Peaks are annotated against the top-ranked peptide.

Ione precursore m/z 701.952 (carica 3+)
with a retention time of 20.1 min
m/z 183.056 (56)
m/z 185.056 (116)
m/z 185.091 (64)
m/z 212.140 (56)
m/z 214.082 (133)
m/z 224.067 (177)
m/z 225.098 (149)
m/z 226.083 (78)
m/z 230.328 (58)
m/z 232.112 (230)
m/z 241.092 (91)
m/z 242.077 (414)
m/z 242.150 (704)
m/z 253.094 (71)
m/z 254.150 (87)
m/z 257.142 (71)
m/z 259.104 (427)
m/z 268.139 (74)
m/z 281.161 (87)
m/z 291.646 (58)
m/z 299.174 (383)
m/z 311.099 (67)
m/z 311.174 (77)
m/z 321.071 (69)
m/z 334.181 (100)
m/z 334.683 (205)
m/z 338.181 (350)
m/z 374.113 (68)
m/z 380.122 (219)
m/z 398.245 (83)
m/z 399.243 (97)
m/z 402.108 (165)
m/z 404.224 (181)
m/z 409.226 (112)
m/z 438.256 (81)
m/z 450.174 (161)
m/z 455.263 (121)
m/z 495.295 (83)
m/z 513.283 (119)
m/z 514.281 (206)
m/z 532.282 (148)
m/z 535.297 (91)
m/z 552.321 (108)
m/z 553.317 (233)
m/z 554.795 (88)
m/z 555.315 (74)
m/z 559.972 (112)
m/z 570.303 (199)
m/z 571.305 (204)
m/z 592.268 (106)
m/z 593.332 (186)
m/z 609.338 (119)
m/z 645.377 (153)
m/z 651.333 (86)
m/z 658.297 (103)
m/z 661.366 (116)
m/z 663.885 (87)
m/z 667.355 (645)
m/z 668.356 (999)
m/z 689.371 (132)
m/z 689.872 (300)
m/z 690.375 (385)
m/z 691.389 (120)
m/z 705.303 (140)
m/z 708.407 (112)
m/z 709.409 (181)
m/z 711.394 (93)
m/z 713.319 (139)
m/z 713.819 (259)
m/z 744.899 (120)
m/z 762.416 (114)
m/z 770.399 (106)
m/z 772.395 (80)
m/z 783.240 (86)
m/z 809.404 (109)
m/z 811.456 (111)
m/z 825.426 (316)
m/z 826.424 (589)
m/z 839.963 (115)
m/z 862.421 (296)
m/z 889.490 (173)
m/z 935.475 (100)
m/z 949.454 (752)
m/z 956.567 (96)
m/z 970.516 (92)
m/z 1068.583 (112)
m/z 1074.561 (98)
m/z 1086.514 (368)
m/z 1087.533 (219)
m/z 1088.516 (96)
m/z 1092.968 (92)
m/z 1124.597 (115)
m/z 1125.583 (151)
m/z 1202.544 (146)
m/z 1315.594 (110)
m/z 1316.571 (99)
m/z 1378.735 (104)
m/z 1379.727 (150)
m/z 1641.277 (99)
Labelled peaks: 404.22 is y3 +TQR, 532.28 is y4 +Q, 862.42 is y7 +GC[+57.0215]I, 949.45 is y8 +S, 1086.51 is y9 +H, 1315.59 is y11 +ND, 658.30 is y11 2+, 185.06 is b2 +D[-18.0106]S, 242.08 is b3 +G, 402.11 is b4 +C[+57.0215], 592.27 is y10-H2O 2+, 713.32 is y12-H2O 2+, 224.07 is b3-H2O, 214.08 is a3, 374.11 is a4
Proposed peptide: D[-18.0106]SGC[+57.0215]C[+57.0215]VQNDHSGC[+57.0215]IQTQR (uncertain) or DS[-18.0106]GC[+57.0215]C[+57.0215]VQNDHSGC[+57.0215]IQTQR (outside chance) or DSGC[+57.0215]C[+57.0215]VQND[-18.0106]HSGC[+57.0215]IQTQR (outside chance)
The doubt is over which residue is modified.
Protein match: Inactive rhomboid protein 2 (RHBDF2, Q6PJF5) | Species: Homo sapiens | Measured neutral mass: 2102.834 Da

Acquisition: Derived from Homo sapiens. Experimental condition: material: cells (anti-HA immunoprecipitate); genotype: HA-iRhom2 wild type; treatment: GFP control; medium: DMEM high glucose with 10% FBS; extract: anti-HA pull-down, on-bead tryptic digest. Digested with trypsin. Tandem mass spectra were obtained on Q Exactive by means of HCD fragmentation.